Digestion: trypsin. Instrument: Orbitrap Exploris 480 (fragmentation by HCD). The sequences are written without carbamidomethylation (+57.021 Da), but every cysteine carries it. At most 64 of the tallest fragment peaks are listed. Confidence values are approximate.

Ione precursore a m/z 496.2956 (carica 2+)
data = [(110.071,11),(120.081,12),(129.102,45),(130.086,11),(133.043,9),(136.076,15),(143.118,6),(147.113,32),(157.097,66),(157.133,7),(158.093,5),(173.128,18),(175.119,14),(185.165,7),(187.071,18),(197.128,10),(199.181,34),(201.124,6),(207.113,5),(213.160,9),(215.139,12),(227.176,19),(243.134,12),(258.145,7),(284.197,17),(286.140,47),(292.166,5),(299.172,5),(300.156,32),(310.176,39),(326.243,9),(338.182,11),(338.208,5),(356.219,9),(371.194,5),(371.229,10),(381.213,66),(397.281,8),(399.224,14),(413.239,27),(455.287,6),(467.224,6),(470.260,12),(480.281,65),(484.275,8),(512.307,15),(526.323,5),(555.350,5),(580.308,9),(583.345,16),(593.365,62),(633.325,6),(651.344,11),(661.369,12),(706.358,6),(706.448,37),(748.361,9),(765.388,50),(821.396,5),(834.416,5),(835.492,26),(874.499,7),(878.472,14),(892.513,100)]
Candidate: VGEIIVAYK, firm, 99%
Modifications: none | Molecular formula: C47H78N10O13 | Theoretical neutral mass: 990.5750 Da | Bonds covered: 8 of 8 | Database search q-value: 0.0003 | Precursor neutral mass: 990.577 Da
Interpreted peaks: 129.102 a2, 130.086 y1-17, 136.076 imm. Y, 147.113 y1, 157.097 b2, 185.165 IV-28 internal, 187.071 GE internal, 199.181 II-28 internal, 213.160 IV internal, 215.139 EI-28 internal, 227.176 II internal, 243.134 EI internal, 258.145 a3, 284.197 IVA internal, 286.140 b3, 292.166 y2-18, 300.156 GEI internal, 310.176 y2, 326.243 IIV internal, 338.208 EII-18 internal, 356.219 EII internal, 371.229 a4, 381.213 y3, 397.281 IIVA internal, 399.224 b4, 413.239 GEII internal, 455.287 EIIV internal, 480.281 y4, 512.307 b5, 593.365 y5, 706.448 y6, 835.492 y7, 874.499 y8-18, 892.513 y8